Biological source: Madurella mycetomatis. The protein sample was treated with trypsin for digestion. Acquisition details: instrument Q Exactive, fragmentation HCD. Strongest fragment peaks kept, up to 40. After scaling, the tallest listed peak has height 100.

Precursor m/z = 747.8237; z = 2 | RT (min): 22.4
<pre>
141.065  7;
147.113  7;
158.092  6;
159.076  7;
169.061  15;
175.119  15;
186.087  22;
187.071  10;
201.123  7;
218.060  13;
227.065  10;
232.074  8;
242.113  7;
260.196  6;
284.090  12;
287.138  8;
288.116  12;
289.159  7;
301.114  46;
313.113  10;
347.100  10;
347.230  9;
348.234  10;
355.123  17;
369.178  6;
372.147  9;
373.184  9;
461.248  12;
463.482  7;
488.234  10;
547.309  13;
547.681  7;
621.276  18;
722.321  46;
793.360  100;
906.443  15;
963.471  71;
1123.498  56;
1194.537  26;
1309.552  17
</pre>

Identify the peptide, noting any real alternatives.
GQDAC[Carbamidomethyl]GIATC[Carbamidomethyl]ATGGR
Match confidence: 99%

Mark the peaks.
int(TG-H2O) (141.07), a2 (158.09), int(TG) (159.08), b2-NH3 (169.06), y1 (175.12), b2 (186.09), int(DA) (187.07), int(C[Carbamidomethyl]G) (218.06), int(AC[Carbamidomethyl]) (232.07), b3-NH3 (284.09), y3 (289.16), b3 (301.11), int(DAC[Carbamidomethyl]) (347.10), b4-NH3 (355.12), b4 (372.15), y4-NH3 (373.18), y5 (461.25), y6 (621.28), y7 (722.32), y8 (793.36), y9 (906.44), y10 (963.47), y11 (1123.50), y12 (1194.54), y13 (1309.55)

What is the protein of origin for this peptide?
Amidophosphoribosyltransferase (MMYC01_208106, A0A175W0Z7), residues 32 to 46.

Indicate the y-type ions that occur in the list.
y1, y3, y5, y6, y7, y8, y9, y10, y11, y12 and y13.